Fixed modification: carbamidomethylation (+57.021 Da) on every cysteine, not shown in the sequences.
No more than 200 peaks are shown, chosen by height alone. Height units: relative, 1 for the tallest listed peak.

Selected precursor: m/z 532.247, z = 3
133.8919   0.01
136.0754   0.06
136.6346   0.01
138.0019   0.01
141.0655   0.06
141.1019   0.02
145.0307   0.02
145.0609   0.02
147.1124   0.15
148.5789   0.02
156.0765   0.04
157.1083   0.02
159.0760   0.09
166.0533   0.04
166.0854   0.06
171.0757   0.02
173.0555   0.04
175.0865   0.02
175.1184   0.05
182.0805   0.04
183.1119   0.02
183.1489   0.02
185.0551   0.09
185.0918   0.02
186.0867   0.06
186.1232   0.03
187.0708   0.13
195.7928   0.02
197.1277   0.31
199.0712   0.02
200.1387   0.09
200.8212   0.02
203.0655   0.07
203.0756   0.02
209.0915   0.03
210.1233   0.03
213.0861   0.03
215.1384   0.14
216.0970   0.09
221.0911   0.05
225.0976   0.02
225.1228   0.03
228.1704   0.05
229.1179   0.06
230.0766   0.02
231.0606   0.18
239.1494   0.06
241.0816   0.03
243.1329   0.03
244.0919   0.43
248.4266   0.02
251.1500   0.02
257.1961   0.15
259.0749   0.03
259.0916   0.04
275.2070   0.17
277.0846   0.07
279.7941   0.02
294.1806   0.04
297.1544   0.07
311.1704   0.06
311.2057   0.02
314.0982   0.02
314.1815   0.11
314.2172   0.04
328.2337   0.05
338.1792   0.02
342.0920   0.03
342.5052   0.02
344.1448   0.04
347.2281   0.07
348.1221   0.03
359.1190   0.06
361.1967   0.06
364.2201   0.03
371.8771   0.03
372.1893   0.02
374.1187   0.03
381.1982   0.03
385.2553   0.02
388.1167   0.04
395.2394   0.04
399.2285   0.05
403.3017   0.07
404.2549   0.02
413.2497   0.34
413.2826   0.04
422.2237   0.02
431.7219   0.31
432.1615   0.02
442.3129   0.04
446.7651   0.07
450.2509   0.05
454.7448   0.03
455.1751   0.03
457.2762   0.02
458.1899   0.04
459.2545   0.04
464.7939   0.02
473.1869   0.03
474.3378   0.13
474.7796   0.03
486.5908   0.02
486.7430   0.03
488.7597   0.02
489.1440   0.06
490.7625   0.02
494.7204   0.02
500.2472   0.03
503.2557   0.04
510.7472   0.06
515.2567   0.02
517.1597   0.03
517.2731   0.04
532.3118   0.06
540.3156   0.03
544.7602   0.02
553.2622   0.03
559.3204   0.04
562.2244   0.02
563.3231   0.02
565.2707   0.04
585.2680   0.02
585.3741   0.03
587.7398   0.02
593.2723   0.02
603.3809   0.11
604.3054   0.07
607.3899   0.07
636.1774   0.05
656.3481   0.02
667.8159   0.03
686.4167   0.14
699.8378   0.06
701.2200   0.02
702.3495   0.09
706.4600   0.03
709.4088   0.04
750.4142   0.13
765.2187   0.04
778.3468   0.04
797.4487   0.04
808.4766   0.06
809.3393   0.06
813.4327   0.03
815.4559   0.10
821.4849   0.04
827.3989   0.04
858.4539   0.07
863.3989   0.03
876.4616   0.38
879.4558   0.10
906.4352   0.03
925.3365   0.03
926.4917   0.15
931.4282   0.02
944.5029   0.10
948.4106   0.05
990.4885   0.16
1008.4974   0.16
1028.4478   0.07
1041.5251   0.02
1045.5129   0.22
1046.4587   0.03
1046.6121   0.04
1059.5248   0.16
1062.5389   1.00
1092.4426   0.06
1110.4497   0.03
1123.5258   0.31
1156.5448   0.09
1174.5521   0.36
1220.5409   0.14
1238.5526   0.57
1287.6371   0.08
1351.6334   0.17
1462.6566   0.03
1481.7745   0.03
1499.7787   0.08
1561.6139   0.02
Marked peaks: 147.1124 y1+ +K, 275.2070 y2+ +K, 403.3017 y3+ +K, 474.3378 y4+ +A, 603.3809 y5+ +E, 750.4142 y6+ +M(ox), 879.4558 y7+ +E, 1008.4974 y8+ +E, 1123.5258 y9+ +D, 1238.5526 y10+ +D, 1351.6334 y11+ +I, 244.0919 b3+ +GGE, 257.1961 y2-H2O+, 585.3741 y5-H2O+, 686.4167 y6-CH4SO+, 815.4559 y7-CH4SO+, 431.7219 y7-NH3++, 944.5029 y8-CH4SO+, 990.4885 y8-H2O+, 1059.5248 y9-CH4SO+, 553.2622 y9-H2O++, 1174.5521 y10-CH4SO+, 1220.5409 y10-H2O+, 1287.6371 y11-CH4SO+, 1462.6566 y12-H2O+, 216.0970 a3+, 328.2337 int. AKK, 344.1448 int. IDD, 348.1221 int. M(ox)EA, 374.1187 int. DEE, 457.2762 int. EAKK, 473.1869 int. EIDD, 489.1440 int. DDEE
ID: GGEIDDEEM(ox)EAKKK [0.99]
Monoisotopic mass: 1593.7192 Da
Bond coverage: 11 of 13
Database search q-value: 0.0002
Source protein: SAP domain-containing protein (CELE_Y53G8AR.6, Q9N3G0)
Location: 230-243
Neutral mass: 1593.719 Da
Order not fixed by the main ion series: G1-E3

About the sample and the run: Biological source: Caenorhabditis elegans. The sample: strain: syp-4::ha(ie29); gfp::cosa-1(meIs8); genotype: HA-tagged SYP-4, GFP-tagged COSA-1; material: meiotic nuclei from germline; time: young adult (48 hours after L1); medium: peptone-enriched nematode growth medium with E. coli OP50; treatment: bait: anti-HA antibody (SYP-4::HA); extract: anti-HA immunoprecipitation, in-gel digestion. Protein cleavage by chymotrypsin.